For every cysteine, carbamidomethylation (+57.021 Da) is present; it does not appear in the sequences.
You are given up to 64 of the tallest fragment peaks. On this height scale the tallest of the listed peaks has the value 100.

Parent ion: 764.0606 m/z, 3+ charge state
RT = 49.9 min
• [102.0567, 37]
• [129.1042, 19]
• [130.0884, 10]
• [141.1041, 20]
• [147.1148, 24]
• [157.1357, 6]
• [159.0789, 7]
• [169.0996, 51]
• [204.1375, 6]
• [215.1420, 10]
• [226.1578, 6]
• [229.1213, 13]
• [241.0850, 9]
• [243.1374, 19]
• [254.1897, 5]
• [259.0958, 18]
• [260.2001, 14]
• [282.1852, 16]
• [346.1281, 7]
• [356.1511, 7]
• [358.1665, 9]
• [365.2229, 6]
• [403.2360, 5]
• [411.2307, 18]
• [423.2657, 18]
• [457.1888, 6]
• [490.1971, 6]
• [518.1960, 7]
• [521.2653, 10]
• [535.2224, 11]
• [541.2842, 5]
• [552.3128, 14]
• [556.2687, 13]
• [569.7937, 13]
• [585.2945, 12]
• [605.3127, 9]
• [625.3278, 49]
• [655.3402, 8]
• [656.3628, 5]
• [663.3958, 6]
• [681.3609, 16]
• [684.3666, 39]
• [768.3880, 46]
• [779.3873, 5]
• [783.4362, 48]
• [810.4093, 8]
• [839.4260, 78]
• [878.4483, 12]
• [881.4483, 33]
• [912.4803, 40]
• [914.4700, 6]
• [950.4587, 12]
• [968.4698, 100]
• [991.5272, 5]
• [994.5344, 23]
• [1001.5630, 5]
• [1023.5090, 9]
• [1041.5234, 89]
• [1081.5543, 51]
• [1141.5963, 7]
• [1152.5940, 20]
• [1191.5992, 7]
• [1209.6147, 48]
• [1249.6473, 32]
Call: KPTEEVVEEPAIEASEEYLK (99%)
Modifications: none
Chemical formula: C101H160N22O38
Calculated monoisotopic mass: 2289.1264 Da
Mass error: +14.7 ppm
Intensity explained: 86%
Bond coverage: 16 of 19
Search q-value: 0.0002
Protein match: Large-conductance mechanosensitive channel (mscL, A0A2R8A3B7)
Neutral mass: 2289.160 Da
Peak identities:
y(1)+	147.1148
y(2)+	260.2001
y(3)+	423.2657
y(4)+	552.3128
y(5)+	681.3609
y(6)+	768.3880
y(7)+	839.4260
y(8)+	968.4698
y(9)+	1081.5543
y(9)++	541.2842
y(10)+	1152.5940
y(11)+	1249.6473
y(11)++	625.3278
b(2)+	226.1578
b(5)+	585.2945
b(6)+	684.3666
b(7)+	783.4362
b(8)+	912.4803
b(9)+	1041.5234
b(9)++	521.2653
b(10)++	569.7937
b(11)+	1209.6147
b(11)++	605.3127
y(1)-H2O+	129.1042
y(1)-NH3+	130.0884
y(8)-H2O+	950.4587
b(9)-H2O+	1023.5090
b(11)-H2O+	1191.5992
internal PA-CO	141.1041
internal PA	169.0996
internal IE-CO	215.1420
internal EV	229.1213
internal EE-H2O	241.0850
internal IE	243.1374
internal EE	259.0958
internal PAI	282.1852
internal SEE	346.1281
internal EEP	356.1511
internal EEV	358.1665
internal EPAI	411.2307
internal PTEEV	556.2687
internal PTEEVV	655.3402
imm(E)	102.0567
Likely also present: SADNFIAEQFTTGK (2+, m/z 764.88): b(2)+ 159.0789, y(2)+ 204.1375, b(5)+ 535.2224, y(7)+ 810.4093, y(8)+ 881.4483, y(9)+ 994.5344

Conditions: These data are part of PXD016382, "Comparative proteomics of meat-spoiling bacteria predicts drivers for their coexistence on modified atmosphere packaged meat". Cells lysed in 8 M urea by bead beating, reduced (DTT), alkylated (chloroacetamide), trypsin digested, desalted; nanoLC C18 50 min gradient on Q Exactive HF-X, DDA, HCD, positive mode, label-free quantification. Experimental condition: material: bacterial cells; medium: meat simulation medium; time: exponential growth phase. Enzyme: trypsin. Acquisition details: instrument Q Exactive HF-X, fragmentation HCD.